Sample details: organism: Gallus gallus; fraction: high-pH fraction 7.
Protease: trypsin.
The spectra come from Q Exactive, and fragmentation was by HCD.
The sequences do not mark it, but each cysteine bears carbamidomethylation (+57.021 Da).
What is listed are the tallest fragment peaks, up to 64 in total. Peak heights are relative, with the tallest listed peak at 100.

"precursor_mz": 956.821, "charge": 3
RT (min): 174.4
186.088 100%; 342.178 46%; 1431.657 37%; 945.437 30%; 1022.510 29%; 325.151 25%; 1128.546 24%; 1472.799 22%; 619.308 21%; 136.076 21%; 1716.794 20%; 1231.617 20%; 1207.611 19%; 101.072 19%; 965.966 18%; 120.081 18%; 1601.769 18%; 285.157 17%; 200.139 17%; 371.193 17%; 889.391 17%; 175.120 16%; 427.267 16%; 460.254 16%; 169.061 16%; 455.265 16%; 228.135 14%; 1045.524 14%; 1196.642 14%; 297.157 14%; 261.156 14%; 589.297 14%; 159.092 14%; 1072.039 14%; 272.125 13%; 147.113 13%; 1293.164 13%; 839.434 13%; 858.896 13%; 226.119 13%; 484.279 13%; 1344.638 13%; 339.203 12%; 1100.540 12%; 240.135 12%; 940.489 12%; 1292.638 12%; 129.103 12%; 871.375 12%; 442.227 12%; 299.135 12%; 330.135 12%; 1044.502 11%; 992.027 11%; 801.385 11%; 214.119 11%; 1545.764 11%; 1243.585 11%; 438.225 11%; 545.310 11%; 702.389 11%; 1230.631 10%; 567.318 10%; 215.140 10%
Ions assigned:
147.113 → y_1 +K
261.156 → y_2 +N
460.254 → y_4 +AQ
589.297 → y_5 +E
702.389 → y_6 +L
839.434 → y_7 +H
940.489 → y_8 +T
1128.546 → y_10 +GM
1243.585 → y_11 +D
1344.638 → y_12 +T
1431.657 → y_13 +S
1601.769 → y_15 +GI
801.385 → y_15++
1716.794 → y_16 +D
858.896 → y_16++
965.966 → y_18++ +TI
1022.510 → y_19++ +L
1072.039 → y_20++ +V
1207.611 → y_23++ +GDV
1292.638 → y_25++ +GI
186.088 → b_2 +AN
285.157 → b_3 +V
342.178 → b_4 +G
455.265 → b_5 +I
129.103 → y_1-H2O
169.061 → b_2-NH3
325.151 → b_4-NH3
1231.617 → b_25-H2O++
427.267 → a_5
214.119 → NV internal
215.140 → LT internal
228.135 → GIG internal
272.125 → GDV internal
371.193 → GDVV internal
101.072 → Imm-Q
Putative IDs: {"ANVGIGDVVLTIDGISTDGMTHLEAQNK": "almost certain"}
Modified residues: none; Chemical formula: C121H202N34O44S; Explained intensity: 62%; Bond coverage: 20 of 27; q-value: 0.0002; Order taken from the database: A1-N2, G6-V8, T11-I12, G14-I15, G19-M20, A25-Q26